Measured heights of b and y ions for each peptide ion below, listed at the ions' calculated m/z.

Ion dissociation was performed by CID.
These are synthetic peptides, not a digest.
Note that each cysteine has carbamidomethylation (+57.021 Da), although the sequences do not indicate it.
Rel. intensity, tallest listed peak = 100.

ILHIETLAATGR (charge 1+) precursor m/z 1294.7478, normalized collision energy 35
364.234:6% b3,
404.225:2% y4,
475.262:5% y5,
477.318:7% b4,
588.346:10% y6,
606.361:17% b5,
689.394:100% y7,
707.409:34% b6,
818.437:5% y8,
820.493:35% b7,
891.530:60% b8,
931.521:6% y9,
962.567:66% b9,
1063.615:26% b10,
1068.580:18% y10,
1120.636:15% b11,
1181.664:9% y11

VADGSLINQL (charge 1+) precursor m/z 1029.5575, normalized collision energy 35
343.161:4% b4,
374.203:7% y3,
487.287:14% y4,
543.277:23% b6,
600.372:14% y5,
656.361:62% b7,
687.404:3% y6,
744.425:5% y7,
770.404:29% b8,
859.452:25% y8,
898.463:100% b9,
930.489:2% y9

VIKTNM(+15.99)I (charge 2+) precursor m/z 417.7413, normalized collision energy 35
132.102:2% y1,
213.160:29% b2,
279.137:3% y2,
311.665:1% y5^2+,
341.255:2% b3,
352.194:19% b6^2+,
368.207:1% y6^2+,
393.180:2% y3,
494.228:9% y4,
556.345:2% b5,
622.323:100% y5,
703.381:13% b6,
735.407:6% y6

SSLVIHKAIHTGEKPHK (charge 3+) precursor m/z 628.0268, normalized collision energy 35
255.163:2% y4^2+,
284.172:3% y2,
288.155:16% b3,
319.685:2% y5^2+,
381.224:9% y3,
383.235:3% b7^2+,
387.224:25% b4,
398.719:4% y7^2+,
418.753:3% b8^2+,
467.249:12% y8^2+,
475.295:4% b9^2+,
500.308:15% b5,
509.319:15% y4,
523.791:6% y9^2+,
543.825:57% b10^2+,
559.309:16% y10^2+,
594.348:30% b11^2+,
623.357:2% y11^2+,
637.367:8% b6,
638.362:5% y5,
687.380:23% b13^2+,
691.886:72% y12^2+,
695.383:19% y6,
748.428:100% y13^2+,
751.428:15% b14^2+,
765.462:11% b7,
796.431:28% y7,
797.962:35% y14^2+,
799.954:6% b15^2+,
836.499:10% b8,
854.504:24% y15^2+,
868.484:75% b16^2+,
898.021:2% y16^2+,
933.490:7% y8,
949.583:15% b9,
1046.574:2% y9,
1086.642:5% b10,
1117.611:3% y10

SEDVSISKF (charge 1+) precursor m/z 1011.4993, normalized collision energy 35
294.181:5% y2,
332.109:33% b3,
381.213:44% y3,
431.177:14% b4,
494.297:26% y4,
518.209:27% b5,
581.329:67% y5,
631.293:27% b6,
680.398:100% y6,
718.325:28% b7,
795.425:62% y7,
846.420:41% b8,
924.467:4% y8

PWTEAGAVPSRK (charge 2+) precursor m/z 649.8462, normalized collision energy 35
284.139:28% b2,
357.716:5% y7^2+,
385.187:14% b3,
390.246:5% y3,
393.235:5% y8^2+,
487.299:100% y4,
508.280:9% y10^2+,
514.230:19% b4,
576.793:28% b11^2+,
585.267:44% b5,
586.367:51% y5,
601.320:23% y11^2+,
642.288:14% b6,
657.404:16% y6,
713.325:16% b7,
714.426:70% y7,
785.463:33% y8,
812.394:37% b8,
909.446:2% b9,
914.505:19% y9,
1015.553:60% y10,
1152.580:28% b11

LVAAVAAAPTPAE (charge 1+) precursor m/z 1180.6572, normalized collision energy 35
454.302:2% b5,
514.251:26% y5,
525.340:6% b6,
585.288:29% y6,
596.377:26% b7,
656.325:11% y7,
667.414:100% b8,
727.362:11% y8,
764.466:4% b9,
826.430:4% y9,
865.514:34% b10,
897.468:3% y10,
962.567:5% b11,
968.505:4% y11,
1033.604:24% b12

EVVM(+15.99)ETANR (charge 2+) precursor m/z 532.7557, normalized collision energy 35
175.119:12% y1,
229.118:11% b2,
231.127:2% y4^2+,
289.162:22% y2,
295.648:3% y5^2+,
328.187:6% b3,
360.199:40% y3,
369.166:35% y6^2+,
418.700:100% y7^2+,
461.247:34% y4,
468.234:6% y8^2+,
475.222:14% b4,
590.289:49% y5,
604.265:3% b5,
705.312:10% b6,
737.325:43% y6,
836.393:20% y7,
890.392:2% b8,
935.461:1% y8

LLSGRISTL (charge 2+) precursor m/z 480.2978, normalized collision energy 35
227.175:29% b2,
233.150:6% y2,
314.207:4% b3,
320.182:2% y3,
367.214:4% y7^2+,
371.229:1% b4,
414.751:14% b8^2+,
423.756:6% y8^2+,
433.266:1% y4,
527.330:3% b5,
589.367:1% y5,
640.414:4% b6,
646.388:6% y6,
727.446:10% b7,
733.420:100% y7,
828.494:8% b8,
846.504:3% y8